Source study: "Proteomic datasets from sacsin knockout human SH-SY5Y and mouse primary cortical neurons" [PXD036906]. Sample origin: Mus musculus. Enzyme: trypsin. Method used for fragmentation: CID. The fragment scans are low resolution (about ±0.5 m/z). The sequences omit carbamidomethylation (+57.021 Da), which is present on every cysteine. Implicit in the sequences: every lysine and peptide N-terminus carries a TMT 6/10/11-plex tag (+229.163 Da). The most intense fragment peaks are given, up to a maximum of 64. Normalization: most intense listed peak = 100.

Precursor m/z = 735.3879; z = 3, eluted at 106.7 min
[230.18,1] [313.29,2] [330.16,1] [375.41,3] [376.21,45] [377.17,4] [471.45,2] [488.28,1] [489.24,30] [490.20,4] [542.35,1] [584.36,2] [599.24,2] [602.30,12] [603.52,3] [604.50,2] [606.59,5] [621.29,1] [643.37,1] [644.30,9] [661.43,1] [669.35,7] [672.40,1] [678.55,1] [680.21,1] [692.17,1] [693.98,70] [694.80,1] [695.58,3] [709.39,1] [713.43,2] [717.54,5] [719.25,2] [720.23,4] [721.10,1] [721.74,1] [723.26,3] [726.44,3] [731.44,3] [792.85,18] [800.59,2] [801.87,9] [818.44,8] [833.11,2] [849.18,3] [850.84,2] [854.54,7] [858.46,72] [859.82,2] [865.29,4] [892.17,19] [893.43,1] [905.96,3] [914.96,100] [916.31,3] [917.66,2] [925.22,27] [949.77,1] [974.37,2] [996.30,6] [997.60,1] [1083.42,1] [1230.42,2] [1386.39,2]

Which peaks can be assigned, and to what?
{"b15 2+": 914.96, "b14 2+": 858.46, "b11 2+": 693.98, "y1": 376.21, "y2": 489.24, "b13-H2O 2+": 792.85, "y3": 602.30, "b10 2+": 644.30, "b13 2+": 801.87, "y5": 818.44, "b7": 996.30, "b9-H2O 2+": 606.59, "y1 isotope": 377.17, "y2 isotope": 490.20, "b4-NH3": 720.23, "b6": 865.29, "y4": 731.44, "b15-H2O 2+": 905.96, "y4-H2O": 713.43, "b9": 1230.42, "b8": 1083.42, "b4-NH3 isotope": 721.10}

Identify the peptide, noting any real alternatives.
{"NDFMGAMSFGVSELLK": "99%"}